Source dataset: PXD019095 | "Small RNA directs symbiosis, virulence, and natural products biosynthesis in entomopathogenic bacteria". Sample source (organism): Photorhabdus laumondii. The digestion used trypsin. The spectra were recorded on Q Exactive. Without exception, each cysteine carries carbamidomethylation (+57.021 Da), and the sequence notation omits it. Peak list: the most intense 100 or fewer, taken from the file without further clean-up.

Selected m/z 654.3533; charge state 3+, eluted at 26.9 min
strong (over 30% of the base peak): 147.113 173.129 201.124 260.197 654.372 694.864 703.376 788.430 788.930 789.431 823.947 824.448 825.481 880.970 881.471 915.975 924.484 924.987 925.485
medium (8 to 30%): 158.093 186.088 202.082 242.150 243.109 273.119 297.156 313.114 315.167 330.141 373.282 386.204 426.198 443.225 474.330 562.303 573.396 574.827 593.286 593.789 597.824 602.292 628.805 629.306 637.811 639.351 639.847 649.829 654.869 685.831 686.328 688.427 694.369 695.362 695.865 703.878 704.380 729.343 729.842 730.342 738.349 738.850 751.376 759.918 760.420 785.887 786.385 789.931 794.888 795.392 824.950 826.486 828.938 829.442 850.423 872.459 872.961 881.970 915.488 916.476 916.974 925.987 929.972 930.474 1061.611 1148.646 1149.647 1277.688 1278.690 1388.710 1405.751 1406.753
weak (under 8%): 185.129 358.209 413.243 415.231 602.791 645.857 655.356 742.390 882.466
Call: ISNAGIQESHVHDVTIIK, very strong
Modifications: none
Formula: C85H141N25O28
Calculated monoisotopic mass: 1960.0378 Da
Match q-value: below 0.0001
Protein match: Inosine-5'-monophosphate dehydrogenase (guaB, A0A6L9JFE6)
Protein positions: 462-479
Precursor neutral mass: 1960.038 Da
Interpreted peaks: 788.430: y14^2, 924.987: y17^2 iso1, 788.930: y14^2 iso1, 924.484: y17^2, 173.129: a2, 881.471: y16^2 iso1, 880.970: y16^2, 925.485: y17^2 iso2, 824.448: y15^2 iso1, 823.947: y15^2, 260.197: y2, 789.431: y14^2 iso2, 201.124: b2, 694.864: y12-NH3^2, 825.481: y7, 703.376: y12^2, 147.113: y1, 915.975: y17-NH3^2, 695.362: y12-NH3^2 iso1, 881.970: y16^2 iso2, 315.167: b3, 703.878: y12^2 iso1, 916.476: y17-NH3^2 iso1, 759.918: y13^2, 573.396: y5, 202.082: int. SN, 186.088: int. NA, 694.369: y12-H2O^2, 824.950: y15^2 iso2, 474.330: y4, 1148.646: y10, 297.156: b3-H2O, 158.093: int. NA-CO, 760.420: y13^2 iso1, 826.486: y7 iso1, 786.385: b15-NH3^2, 273.119: int. SNA, 685.831: b13-H2O^2, 330.141: int. SNAG, 1061.611: y9, 243.109: int. NAG, 704.380: y12^2 iso2, 925.987: y17^2 iso3, 872.459: y16-NH3^2, 688.427: y6, 386.204: b4, 695.865: y12-NH3^2 iso2, 916.974: y17-NH3^2 iso2, 915.488: y17-H2O^2, 1277.688: y11, 785.887: b15-H2O^2, 872.961: y16-NH3^2 iso1, 1149.647: y10 iso1, 373.282: y3, 574.827: y10^2, 686.328: b13-H2O^2 iso1, 1405.751: y12, 628.805: b12-NH3^2, 443.225: b5, 242.150: int. IQ, 639.351: y11^2, 1278.690: y11 iso1, 426.198: b5-NH3, 789.931: y14^2 iso3, 794.888: b15^2, 795.392: b15^2 iso1, 1406.753: y12 iso1, 629.306: b12-NH3^2 iso1, 639.847: y11^2 iso1, 882.466: y16^2 iso3, 358.209: a4, 413.243: y7^2, 415.231: a5